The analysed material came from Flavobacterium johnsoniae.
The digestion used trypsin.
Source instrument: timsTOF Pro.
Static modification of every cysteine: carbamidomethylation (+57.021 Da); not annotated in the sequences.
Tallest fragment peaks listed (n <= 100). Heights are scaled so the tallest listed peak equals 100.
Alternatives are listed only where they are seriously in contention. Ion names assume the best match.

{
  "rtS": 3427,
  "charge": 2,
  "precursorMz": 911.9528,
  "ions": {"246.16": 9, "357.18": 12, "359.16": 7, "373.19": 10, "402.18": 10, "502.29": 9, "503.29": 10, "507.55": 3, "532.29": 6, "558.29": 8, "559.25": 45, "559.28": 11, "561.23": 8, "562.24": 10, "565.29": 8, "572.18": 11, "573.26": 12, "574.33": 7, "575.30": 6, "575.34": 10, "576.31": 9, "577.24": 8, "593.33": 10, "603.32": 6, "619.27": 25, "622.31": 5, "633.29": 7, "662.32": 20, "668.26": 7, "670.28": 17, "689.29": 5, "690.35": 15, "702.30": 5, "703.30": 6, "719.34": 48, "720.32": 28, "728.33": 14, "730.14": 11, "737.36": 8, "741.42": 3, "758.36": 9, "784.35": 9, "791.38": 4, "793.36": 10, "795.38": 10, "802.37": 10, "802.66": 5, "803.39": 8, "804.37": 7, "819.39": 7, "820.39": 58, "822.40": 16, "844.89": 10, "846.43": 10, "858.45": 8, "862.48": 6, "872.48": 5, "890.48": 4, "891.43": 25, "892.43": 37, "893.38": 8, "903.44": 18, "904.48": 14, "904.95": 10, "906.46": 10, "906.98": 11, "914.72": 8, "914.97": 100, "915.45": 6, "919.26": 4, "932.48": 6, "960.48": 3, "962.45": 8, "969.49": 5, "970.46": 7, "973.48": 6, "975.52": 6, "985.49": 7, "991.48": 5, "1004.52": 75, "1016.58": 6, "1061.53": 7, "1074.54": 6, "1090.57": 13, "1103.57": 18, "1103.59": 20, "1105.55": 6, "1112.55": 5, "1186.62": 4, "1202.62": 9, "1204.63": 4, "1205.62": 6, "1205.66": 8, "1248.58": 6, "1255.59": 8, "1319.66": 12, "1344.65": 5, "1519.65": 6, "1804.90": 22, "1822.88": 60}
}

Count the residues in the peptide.
It has 17 residues.

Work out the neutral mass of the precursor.
Result 1821.891 Da; calc: (m/z − 1.00728) × 2.

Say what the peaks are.
y2 +AR (246.16), y5 +NNT (575.30), y6 +S (662.32), y7 +G (719.34), y8 +T (820.39), y9 +A (891.43), y10 +I (1004.52), y11 +V (1103.57), y12 +T (1204.63), y13 +D (1319.66), b3 +LEN (357.18), b5 +FD (619.27), b6 +T (720.32), b7 +V (819.39), b8 +I (932.48), y8-NH3²⁺ (402.18), y12-H2O (1186.62), b6-H2O (702.30), b6-NH3 (703.30), b7-NH3 (802.37), b8-NH3 (915.45), b9-H2O (985.49), b13-H2O (1344.65), a8 (904.48), precursor-NH3²⁺ (903.44)

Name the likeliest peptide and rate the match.
LENFDTVIATGSNNTAR
Estimated confidence: firm, 99%

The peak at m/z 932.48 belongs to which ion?
The peak at m/z 932.48 is assigned to b8, which represents the first 8 residues (LENFDTVI), charge 1+.

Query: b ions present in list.
b3, b5, b6, b7 and b8.

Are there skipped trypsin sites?
Count: 0.

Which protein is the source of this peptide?
Acyl-CoA reductase (BKM63_13265, A0A1J7CPA2), residues 160 to 176; number of other genes with the same peptide: 1.